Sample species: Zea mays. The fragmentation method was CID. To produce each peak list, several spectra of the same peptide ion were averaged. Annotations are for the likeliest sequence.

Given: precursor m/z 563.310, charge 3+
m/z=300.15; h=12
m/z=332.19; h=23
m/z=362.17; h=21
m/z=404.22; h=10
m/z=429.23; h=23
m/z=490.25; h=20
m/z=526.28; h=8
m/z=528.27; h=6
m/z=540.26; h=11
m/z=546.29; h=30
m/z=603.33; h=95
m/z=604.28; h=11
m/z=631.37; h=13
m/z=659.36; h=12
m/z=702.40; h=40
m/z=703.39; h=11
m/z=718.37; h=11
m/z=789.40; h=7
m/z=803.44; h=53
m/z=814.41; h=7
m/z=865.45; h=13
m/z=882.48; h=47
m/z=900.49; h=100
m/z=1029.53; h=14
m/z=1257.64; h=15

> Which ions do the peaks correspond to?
{"490.25": "y4", "603.33": "y5", "702.40": "y6", "803.44": "y7", "900.49": "y8", "1029.53": "y9", "1257.64": "y11", "332.19": "b3", "546.29": "b5", "659.36": "b6", "882.48": "y8-H2O", "528.27": "b5-H2O", "631.37": "a6", "362.17": "internal-FVD", "429.23": "internal-TVID", "526.28": "internal-PTVID", "703.39": "y6 M+1"}

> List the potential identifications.
ALFVDLEPTVIDEVK
Assignment confidence: 0.99

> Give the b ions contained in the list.
b3, b5 and b6.

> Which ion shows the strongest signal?
m/z 900.49 corresponds to y8, i.e. the last 8 residues (PTVIDEVK), charge 1+.